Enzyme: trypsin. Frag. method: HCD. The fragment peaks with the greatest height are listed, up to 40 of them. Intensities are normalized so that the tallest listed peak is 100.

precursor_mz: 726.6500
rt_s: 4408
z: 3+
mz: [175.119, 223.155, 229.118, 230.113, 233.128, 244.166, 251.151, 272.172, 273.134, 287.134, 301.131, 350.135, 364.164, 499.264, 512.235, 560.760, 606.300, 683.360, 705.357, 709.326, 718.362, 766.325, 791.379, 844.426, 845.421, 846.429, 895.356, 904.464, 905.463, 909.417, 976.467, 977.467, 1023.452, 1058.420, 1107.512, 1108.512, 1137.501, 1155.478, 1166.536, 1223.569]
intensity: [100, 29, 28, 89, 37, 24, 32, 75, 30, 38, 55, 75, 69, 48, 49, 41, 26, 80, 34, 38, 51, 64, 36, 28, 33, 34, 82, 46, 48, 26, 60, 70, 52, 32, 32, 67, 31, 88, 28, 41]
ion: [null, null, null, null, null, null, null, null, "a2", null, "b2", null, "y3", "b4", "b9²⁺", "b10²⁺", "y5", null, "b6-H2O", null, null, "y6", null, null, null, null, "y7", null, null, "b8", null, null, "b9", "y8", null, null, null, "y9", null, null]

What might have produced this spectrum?
HYVVHSGENPYEC(cam)LEC(cam)GK - secure